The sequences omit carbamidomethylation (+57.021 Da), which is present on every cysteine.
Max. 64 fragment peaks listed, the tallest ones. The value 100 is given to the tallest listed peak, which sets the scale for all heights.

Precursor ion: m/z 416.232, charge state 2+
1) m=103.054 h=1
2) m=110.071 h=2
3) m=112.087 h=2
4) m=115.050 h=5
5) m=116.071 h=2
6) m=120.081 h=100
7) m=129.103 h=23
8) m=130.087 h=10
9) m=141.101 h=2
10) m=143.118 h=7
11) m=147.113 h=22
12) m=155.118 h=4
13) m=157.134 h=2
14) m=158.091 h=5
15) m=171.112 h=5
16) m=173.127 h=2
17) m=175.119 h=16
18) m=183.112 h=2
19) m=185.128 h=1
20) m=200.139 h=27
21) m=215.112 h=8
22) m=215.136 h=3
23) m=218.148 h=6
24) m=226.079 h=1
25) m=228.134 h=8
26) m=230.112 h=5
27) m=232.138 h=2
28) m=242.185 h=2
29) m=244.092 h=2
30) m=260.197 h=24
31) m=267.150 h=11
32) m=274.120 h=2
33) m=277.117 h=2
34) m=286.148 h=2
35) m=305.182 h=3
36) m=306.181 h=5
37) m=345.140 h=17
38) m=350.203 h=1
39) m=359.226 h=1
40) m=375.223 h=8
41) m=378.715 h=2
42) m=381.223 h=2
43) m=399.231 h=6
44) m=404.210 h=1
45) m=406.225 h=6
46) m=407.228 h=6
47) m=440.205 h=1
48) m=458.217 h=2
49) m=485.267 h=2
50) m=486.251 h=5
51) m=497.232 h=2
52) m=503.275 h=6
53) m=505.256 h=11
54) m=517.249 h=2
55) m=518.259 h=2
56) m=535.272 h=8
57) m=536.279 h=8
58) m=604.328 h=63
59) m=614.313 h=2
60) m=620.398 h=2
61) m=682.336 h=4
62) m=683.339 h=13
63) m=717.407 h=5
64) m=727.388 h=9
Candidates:
1. GGLTQDLK | 99%
Mods: none
Bonds covered: 6 of 7
From protein: Cytochrome c oxidase assembly factor 7 (COA7, Q96BR5)
Position in protein: 83-90
Taxon: Homo sapiens
Fragment ions: {"604.33": "y5", "200.14": "a3", "260.20": "y2", "129.10": "y1-H2O", "147.11": "y1", "345.14": "internal TQD", "130.09": "y1-NH3", "375.22": "y3", "228.13": "b3", "407.23": "prec-H2O²⁺", "503.28": "y4", "486.25": "y4-NH3", "115.05": "b2", "717.41": "y6", "242.19": "y2-H2O", "485.27": "y4-H2O", "378.72": "y7-H2O²⁺", "350.20": "y6-H2O²⁺"}

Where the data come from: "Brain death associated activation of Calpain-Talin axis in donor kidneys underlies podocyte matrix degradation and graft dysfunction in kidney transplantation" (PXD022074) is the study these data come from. Material from Homo sapiens was analysed. Sample conditions: run type: fraction series; material: kidney cortex biopsy, pooled; fraction: gel slice 19. Digestion enzyme: trypsin. These spectra were measured on Q Exactive HF.